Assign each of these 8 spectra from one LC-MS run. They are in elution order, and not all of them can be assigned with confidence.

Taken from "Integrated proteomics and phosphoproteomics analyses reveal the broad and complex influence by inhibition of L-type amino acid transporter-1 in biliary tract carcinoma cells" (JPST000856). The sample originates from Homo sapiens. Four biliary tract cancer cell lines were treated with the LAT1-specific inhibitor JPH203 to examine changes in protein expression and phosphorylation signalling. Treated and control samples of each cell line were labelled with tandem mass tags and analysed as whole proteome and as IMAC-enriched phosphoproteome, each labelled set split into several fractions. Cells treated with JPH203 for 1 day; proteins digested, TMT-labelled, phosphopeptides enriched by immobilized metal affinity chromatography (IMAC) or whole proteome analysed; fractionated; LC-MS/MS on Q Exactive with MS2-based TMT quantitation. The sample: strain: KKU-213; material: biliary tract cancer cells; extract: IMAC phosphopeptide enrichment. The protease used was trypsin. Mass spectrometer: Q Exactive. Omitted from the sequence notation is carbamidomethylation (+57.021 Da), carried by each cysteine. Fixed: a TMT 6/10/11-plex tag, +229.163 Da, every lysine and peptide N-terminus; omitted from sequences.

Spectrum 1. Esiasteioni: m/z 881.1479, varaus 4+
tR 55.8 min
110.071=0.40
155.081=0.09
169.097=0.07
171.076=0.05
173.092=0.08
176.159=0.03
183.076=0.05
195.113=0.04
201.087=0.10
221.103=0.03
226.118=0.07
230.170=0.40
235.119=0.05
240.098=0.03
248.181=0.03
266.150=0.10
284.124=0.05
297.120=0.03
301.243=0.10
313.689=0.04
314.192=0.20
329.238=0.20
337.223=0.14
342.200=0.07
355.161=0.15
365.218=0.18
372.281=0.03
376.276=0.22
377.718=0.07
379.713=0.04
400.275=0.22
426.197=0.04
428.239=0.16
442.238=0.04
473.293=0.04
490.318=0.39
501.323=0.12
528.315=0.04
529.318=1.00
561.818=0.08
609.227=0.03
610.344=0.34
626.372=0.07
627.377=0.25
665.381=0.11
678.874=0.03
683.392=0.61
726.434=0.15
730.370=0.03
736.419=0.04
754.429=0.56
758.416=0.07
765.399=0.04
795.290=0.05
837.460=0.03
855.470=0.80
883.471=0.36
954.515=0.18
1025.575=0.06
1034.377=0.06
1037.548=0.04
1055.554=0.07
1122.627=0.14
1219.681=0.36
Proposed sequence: VAEPGAEATSS[Phospho]TGEES[Phospho]GSEHPPAVPMHNK [0.15] / VAEPGAEATS[Phospho]S[Phospho]TGEESGSEHPPAVPMHNK [0.10] / VAEPGAEATS[Phospho]STGEES[Phospho]GSEHPPAVPMHNK [0.10] / VAEPGAEATSS[Phospho]TGEESGS[Phospho]EHPPAVPMHNK [0.10]
The peaks do not settle the modification site.
Annotated peaks, assuming the first: 110.07 [immonium H], 155.08 [int. PG], 169.10 [int. PA], 173.09 [int. AT], 183.08 [int. AE-H2O], 195.11 [int. PP], 201.09 [int. AE], 226.12 [int. PGA], 230.17 [whole tag], 235.12 [int. HP], 266.15 [int. PPA], 284.12 [int. EPG], 301.24 [a1], 314.19 [y3++], 329.24 [b1], 355.16 [int. AEPG], 365.22 [int. PPAV], 372.28 [a2], 376.28 [y1], 379.71 [y4++], 400.28 [b2], 426.20 [int. PGAEA], 428.24 [y5++], 473.29 [y2-NH3], 490.32 [y2], 501.32 [a3], 529.32 [b3], 561.82 [y8++], 610.34 [y9++], 626.37 [b4], 627.38 [y3], 665.38 [b5-H2O], 678.87 [y10++], 683.39 [b5], 726.43 [a6], 736.42 [b6-H2O], 754.43 [b6], 758.42 [y4], 855.47 [y5], 883.47 [b7], 954.52 [b8], 1025.58 [y7], 1037.55 [b9-H2O], 1055.55 [b9], 1122.63 [y8], 1219.68 [y9]

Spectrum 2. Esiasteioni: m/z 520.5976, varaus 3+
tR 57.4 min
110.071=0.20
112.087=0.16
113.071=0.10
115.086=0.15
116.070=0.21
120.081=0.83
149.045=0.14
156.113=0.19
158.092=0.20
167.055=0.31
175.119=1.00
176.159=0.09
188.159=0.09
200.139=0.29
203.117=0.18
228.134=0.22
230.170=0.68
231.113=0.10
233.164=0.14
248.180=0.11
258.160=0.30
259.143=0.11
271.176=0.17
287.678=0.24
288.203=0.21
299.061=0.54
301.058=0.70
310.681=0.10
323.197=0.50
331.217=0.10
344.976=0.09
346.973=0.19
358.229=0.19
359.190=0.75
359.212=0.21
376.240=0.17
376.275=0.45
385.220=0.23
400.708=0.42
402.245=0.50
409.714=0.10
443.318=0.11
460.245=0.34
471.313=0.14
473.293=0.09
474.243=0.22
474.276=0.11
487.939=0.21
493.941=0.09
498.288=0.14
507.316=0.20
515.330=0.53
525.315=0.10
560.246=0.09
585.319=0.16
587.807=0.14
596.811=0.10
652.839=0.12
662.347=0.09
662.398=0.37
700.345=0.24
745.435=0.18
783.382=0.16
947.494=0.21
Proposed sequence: ERSDT[Phospho]FINLR [0.99]
Annotated peaks: 112.09 [immonium R-NH3], 120.08 [immonium F], 158.09 [y1-NH3], 175.12 [y1], 200.14 [int. IN-CO], 228.13 [int. IN], 230.17 [whole tag], 258.16 [b2++], 271.18 [y2-NH3], 288.20 [y2], 331.22 [a1], 359.19 [b4++], 359.21 [b1], 385.22 [y3-NH3], 400.71 [b5-H3PO4++], 402.25 [y3], 474.24 [b6-H3PO4++], 487.94 [p-H3PO4+++], 498.29 [b2-NH3], 515.33 [y4], 585.32 [b3-NH3], 587.81 [b8-H3PO4++], 662.40 [y5], 700.35 [b4-NH3], 745.44 [y6-H3PO4]

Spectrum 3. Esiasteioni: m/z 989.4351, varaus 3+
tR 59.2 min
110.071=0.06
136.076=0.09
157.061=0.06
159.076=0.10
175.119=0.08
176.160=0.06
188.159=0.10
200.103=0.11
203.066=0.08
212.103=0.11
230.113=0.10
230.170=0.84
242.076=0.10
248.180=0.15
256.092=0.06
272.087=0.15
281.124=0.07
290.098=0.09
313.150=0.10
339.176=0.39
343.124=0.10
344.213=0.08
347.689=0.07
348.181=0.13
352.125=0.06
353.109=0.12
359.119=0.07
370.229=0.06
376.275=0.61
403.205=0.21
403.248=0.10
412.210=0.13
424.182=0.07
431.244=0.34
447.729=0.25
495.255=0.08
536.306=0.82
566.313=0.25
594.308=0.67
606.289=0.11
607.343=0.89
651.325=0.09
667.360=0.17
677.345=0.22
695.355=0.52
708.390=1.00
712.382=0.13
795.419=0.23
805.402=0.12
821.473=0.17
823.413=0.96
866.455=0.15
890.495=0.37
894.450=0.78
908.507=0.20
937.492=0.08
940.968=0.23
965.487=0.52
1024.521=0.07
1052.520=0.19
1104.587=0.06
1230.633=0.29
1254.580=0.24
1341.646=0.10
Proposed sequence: GGSYTQAASSDSAQGS[Phospho]DVS[Phospho]LTACK [0.55] / GGSYTQAASSDS[Phospho]AQGSDVS[Phospho]LTACK [0.20] / GGSYTQAASSDS[Phospho]AQGS[Phospho]DVSLTACK [0.15]
The peaks do not settle the modification site.
Annotated peaks, assuming the first: 136.08 [immonium Y], 159.08 [int. AS], 200.10 [int. QA], 203.07 [int. SD], 212.10 [int. TQ-H2O], 230.11 [int. TQ], 230.17 [whole tag], 272.09 [int. SSD-H2O], 290.10 [int. SSD], 344.21 [b2], 376.28 [y1], 403.25 [a3], 431.24 [b3], 536.31 [y2], 566.31 [a4], 594.31 [b4], 607.34 [y3], 667.36 [a5], 677.35 [b5-H2O], 695.36 [b5], 708.39 [y4], 795.42 [a6], 805.40 [b6-H2O], 821.47 [y5], 823.41 [b6], 866.46 [a7], 890.50 [y6-H3PO4], 894.45 [b7], 937.49 [a8], 965.49 [b8], 1024.52 [a9], 1052.52 [b9], 1104.59 [y8-H3PO4], 1254.58 [b11]

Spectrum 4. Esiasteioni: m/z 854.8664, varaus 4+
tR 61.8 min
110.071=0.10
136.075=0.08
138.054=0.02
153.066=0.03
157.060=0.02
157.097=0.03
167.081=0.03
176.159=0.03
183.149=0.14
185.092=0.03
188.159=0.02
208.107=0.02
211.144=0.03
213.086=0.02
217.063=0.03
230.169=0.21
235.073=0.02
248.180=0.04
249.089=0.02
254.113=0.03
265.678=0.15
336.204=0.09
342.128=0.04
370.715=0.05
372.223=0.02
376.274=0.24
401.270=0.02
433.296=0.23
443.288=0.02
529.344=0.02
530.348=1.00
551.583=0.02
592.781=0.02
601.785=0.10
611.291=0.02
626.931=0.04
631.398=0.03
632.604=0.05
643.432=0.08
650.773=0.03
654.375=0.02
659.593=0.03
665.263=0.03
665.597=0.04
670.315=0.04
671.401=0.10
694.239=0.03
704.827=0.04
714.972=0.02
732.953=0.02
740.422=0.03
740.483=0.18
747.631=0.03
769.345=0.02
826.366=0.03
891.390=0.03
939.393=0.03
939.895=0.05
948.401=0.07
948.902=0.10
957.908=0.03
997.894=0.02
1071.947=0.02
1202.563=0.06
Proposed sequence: GRLDS[Phospho]SEMDHSENEDYTM[Oxidation]SS[Phospho]PLPGK [0.45] / GRLDS[Phospho]SEMDHS[Phospho]ENEDYTM[Oxidation]SSPLPGK [0.15] / GRLDS[Phospho]SEMDHSENEDYTM[Oxidation]S[Phospho]SPLPGK [0.10] / GRLDS[Phospho]SEMDHSENEDYT[Phospho]M[Oxidation]SSPLPGK [0.10]
The peaks do not settle the modification site.
Annotated peaks, assuming the first: 110.07 [immonium H], 136.08 [immonium Y], 183.15 [int. PL-CO], 211.14 [int. PL], 217.06 [int. M[Oxidation]S-H2O], 230.17 [whole tag], 235.07 [int. M[Oxidation]S], 249.09 [int. TM[Oxidation]], 265.68 [y3++], 336.20 [b4++], 370.72 [b5-H3PO4++], 376.27 [y1], 433.30 [y2], 443.29 [b2], 530.35 [y3], 601.79 [b9-H3PO4++], 643.43 [y4], 650.77 [b9++], 654.38 [b4-NH3], 670.32 [b10-H3PO4++], 671.40 [b4], 740.42 [b5-H3PO4], 740.48 [y5], 1202.56 [b9-H3PO4]

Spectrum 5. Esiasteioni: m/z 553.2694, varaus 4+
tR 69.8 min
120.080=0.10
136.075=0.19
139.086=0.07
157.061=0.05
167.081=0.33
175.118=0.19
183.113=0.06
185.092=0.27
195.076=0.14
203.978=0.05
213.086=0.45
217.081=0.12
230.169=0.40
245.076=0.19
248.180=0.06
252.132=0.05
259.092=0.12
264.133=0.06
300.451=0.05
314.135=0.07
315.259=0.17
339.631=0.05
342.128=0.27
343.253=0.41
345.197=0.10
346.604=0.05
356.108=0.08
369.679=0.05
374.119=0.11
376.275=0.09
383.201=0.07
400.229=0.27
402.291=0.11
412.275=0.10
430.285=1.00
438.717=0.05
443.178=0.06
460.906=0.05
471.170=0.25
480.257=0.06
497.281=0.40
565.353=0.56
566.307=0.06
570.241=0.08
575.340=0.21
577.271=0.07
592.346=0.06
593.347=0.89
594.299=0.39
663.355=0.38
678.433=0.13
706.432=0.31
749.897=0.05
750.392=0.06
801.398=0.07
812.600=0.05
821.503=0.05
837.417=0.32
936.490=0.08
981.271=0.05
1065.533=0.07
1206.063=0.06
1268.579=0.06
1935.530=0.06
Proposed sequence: ISYIPDEEVSSPS[Phospho]PPQR [0.98]
Annotated peaks: 136.08 [immonium Y], 167.08 [int. SP-H2O], 175.12 [y1], 185.09 [int. SP], 213.09 [int. PD], 217.08 [int. DE-CO], 230.17 [whole tag], 245.08 [int. DE], 259.09 [int. EE], 315.26 [a1], 342.13 [int. PDE], 343.25 [b1], 356.11 [int. DEE-H2O], 374.12 [int. DEE], 383.20 [y3-NH3], 400.23 [y3], 402.29 [a2], 412.28 [b2-H2O], 430.29 [b2], 471.17 [int. PDEE], 480.26 [y4-NH3], 497.28 [y4], 565.35 [a3], 566.31 [y5-H3PO4], 570.24 [int. PDEEV], 575.34 [b3-H2O], 593.35 [b3], 663.36 [y6-H3PO4], 678.43 [a4], 706.43 [b4], 750.39 [y7-H3PO4], 837.42 [y8-H3PO4], 936.49 [y9-H3PO4], 1065.53 [y10-H3PO4]

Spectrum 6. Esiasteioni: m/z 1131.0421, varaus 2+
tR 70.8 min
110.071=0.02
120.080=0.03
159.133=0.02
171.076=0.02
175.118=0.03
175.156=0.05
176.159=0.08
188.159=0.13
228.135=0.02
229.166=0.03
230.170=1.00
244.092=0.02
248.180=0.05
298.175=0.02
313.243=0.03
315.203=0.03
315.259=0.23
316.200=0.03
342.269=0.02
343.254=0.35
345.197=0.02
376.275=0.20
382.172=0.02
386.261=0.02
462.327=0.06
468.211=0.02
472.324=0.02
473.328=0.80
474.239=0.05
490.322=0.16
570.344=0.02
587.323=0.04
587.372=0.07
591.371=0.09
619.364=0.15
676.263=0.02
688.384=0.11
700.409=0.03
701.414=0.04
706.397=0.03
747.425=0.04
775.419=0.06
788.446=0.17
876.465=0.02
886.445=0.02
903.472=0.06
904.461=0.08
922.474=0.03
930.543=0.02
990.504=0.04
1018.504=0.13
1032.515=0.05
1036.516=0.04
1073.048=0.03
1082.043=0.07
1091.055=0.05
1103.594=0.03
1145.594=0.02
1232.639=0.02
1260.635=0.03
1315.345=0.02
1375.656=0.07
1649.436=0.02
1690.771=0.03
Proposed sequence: LFESS[Phospho]ENIEDSNNPK [0.95] / LFES[Phospho]SENIEDSNNPK [0.05]
The peaks do not settle the modification site.
Annotated peaks, assuming the first: 120.08 [immonium F], 228.14 [int. NI], 230.17 [whole tag], 244.09 [int. EN], 315.26 [a1], 343.25 [b1], 376.28 [y1], 462.33 [a2], 473.33 [y2], 490.32 [b2], 570.34 [y3-NH3], 587.37 [y3], 591.37 [a3], 619.36 [b3], 688.38 [b4-H2O], 701.41 [y4], 706.40 [b4], 775.42 [b5-H3PO4], 788.45 [y5], 886.45 [y6-NH3], 903.47 [y6], 904.46 [b6-H3PO4], 1018.50 [b7-H3PO4], 1032.52 [y7], 1082.04 [p-H3PO4++], 1145.59 [y8], 1260.64 [b9-H3PO4], 1375.66 [b10-H3PO4], 1690.77 [b13-H3PO4]

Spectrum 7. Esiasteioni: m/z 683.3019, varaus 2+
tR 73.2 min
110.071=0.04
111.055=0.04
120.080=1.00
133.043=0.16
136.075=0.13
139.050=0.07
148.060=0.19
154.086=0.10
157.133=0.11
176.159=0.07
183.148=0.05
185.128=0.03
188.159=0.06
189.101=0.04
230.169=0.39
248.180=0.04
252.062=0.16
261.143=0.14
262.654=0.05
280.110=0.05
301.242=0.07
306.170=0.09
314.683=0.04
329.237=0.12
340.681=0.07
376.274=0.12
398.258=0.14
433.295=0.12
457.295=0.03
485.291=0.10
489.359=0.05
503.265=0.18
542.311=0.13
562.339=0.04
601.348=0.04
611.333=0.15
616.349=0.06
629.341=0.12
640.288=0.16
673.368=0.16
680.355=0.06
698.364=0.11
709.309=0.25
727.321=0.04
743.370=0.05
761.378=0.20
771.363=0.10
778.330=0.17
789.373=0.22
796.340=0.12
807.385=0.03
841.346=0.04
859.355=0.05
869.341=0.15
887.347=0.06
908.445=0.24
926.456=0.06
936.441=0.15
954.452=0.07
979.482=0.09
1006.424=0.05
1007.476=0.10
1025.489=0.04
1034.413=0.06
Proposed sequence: VS[Phospho]SGSCFALE [0.95] / VSS[Phospho]GSCFALE [0.05]
The peaks do not settle the modification site.
Annotated peaks, assuming the first: 120.08 [immonium F], 133.04 [immonium C(cam)], 148.06 [y1], 157.13 [int. AL-CO], 185.13 [int. AL], 230.17 [whole tag], 261.14 [y2], 301.24 [a1], 329.24 [b1], 398.26 [b2-H3PO4], 485.29 [b3-H3PO4], 542.31 [b4-H3PO4], 629.34 [b5-H3PO4], 640.29 [b4], 709.31 [b5-H2O], 727.32 [b5], 789.37 [b6-H3PO4], 859.36 [a6], 869.34 [b6-H2O], 887.35 [b6], 936.44 [b7-H3PO4], 1006.42 [a7], 1007.48 [b8-H3PO4], 1034.41 [b7]

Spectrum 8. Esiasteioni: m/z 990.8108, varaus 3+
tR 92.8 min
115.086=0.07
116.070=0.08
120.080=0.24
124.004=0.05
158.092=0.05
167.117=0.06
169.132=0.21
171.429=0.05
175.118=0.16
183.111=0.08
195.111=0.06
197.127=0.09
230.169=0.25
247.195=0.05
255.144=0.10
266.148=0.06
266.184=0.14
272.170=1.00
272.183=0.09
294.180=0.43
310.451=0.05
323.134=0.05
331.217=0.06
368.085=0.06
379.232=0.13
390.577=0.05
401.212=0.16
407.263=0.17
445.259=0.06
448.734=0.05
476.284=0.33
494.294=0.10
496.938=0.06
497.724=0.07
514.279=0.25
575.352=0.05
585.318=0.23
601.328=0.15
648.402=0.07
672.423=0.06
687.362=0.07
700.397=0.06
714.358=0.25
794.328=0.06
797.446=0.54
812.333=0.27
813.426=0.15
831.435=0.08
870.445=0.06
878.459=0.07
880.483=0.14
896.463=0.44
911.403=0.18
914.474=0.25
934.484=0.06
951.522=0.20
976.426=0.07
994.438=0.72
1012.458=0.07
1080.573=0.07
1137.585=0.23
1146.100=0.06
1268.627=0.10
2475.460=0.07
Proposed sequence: TNS[Phospho]AEVTPPVLSVMGEAT[Phospho]PVSIEPR [0.99]
Annotated peaks: 158.09 [y1-NH3], 167.12 [int. PP-CO], 169.13 [int. PV-CO], 175.12 [y1], 195.11 [int. PP], 197.13 [int. PV], 230.17 [whole tag], 255.14 [y2-NH3], 272.17 [y2], 294.18 [int. PPV], 331.22 [b1], 368.09 [int. S[Phospho]AE], 401.21 [y3], 407.26 [int. PPVL], 445.26 [b2], 494.29 [int. PPVLS], 514.28 [b3-H3PO4], 585.32 [b4-H3PO4], 601.33 [y5], 700.40 [y6], 714.36 [b5-H3PO4], 794.33 [b5-H2O], 797.45 [y7], 812.33 [b5], 813.43 [b6-H3PO4], 880.48 [y8-H3PO4], 911.40 [b6], 914.47 [b7-H3PO4], 951.52 [y9-H3PO4], 994.44 [b7-H2O], 1012.46 [b7], 1080.57 [y10-H3PO4], 1137.59 [y11-H3PO4], 1268.63 [y12-H3PO4]